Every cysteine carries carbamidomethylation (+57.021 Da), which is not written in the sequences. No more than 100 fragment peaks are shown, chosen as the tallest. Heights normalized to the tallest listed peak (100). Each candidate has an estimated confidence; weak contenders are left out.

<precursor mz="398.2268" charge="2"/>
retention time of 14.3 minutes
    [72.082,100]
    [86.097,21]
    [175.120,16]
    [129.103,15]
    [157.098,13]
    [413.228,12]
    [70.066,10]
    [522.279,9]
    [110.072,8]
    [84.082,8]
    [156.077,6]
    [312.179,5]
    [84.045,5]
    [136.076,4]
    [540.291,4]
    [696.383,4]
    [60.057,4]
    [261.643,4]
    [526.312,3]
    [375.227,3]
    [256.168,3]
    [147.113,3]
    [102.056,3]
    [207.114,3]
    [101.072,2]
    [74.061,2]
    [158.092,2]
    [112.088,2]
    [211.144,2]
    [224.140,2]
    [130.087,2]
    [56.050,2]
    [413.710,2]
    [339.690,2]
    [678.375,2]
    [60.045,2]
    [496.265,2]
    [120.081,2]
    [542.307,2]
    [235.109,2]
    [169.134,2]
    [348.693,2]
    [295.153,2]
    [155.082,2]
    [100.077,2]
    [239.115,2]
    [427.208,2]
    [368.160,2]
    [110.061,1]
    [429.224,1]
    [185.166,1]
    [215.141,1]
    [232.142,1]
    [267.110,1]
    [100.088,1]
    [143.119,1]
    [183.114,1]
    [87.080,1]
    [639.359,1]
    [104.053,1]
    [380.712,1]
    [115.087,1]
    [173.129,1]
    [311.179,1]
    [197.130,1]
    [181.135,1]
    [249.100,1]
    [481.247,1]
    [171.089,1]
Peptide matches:
1. GVVLDHR - 0.80
2. VGVLDHR - 0.15
Precursor neutral mass: 794.439 Da
Peak assignments (first sequence): {"72.082": "immonium V", "86.097": "immonium L/I", "175.120": "y1", "129.103": "a2", "157.098": "b2", "522.279": "y4-18", "110.072": "immonium H", "312.179": "y2", "540.291": "y4", "261.643": "y4-18(2+)", "256.168": "b3", "158.092": "y1-17", "112.088": "immonium R-17", "295.153": "y2-17", "427.208": "y3", "639.359": "y5", "311.179": "y5-18(2+)"}

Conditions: The biological source of the sample is Fusarium graminearum. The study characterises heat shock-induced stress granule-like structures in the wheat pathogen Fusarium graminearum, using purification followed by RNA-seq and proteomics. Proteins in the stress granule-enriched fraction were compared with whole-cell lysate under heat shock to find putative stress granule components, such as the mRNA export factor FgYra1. Experimental condition: extract: stress granule-enriched fraction. Protease used: trypsin. Spectrometer: Q Exactive.